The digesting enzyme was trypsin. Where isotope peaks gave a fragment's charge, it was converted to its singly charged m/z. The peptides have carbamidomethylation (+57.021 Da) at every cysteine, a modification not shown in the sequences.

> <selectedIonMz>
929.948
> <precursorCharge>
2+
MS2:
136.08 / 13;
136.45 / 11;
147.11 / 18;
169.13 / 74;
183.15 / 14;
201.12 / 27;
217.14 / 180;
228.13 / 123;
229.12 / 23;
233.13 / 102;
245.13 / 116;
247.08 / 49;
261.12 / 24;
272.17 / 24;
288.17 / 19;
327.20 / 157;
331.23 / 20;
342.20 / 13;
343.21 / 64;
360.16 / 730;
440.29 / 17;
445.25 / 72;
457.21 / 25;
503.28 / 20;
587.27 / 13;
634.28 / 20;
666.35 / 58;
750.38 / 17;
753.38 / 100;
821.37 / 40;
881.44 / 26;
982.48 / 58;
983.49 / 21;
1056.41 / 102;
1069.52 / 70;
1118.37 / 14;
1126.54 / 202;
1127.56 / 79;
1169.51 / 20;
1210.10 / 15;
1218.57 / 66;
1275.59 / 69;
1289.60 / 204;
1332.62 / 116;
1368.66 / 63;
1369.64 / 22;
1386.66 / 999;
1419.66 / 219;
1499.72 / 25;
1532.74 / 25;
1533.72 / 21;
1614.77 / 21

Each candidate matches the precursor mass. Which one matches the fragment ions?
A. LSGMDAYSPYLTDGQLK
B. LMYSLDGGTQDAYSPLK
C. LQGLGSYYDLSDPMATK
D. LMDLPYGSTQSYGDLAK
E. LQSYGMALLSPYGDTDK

The answer is D, LMDLPYGSTQSYGDLAK.

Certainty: 99%
Ion assignments:
imm. Y 136.08
y1 147.11
y2-17 201.12
a2 217.14
internal-DL 229.12
internal-PY-28 233.13
b2 245.13
internal-MD 247.08
internal-PY 261.12
y3 331.23
b3 360.16
internal-MDLP 457.21
y5 503.28
y6 666.35
y14(2+) 750.38
y7 753.38
y8 881.44
y9 982.48
y10 1069.52
y11 1126.54
y12 1289.60
y13-18 1368.66
y13-17 1369.64
y13 1386.66
y14 1499.72
y15 1614.77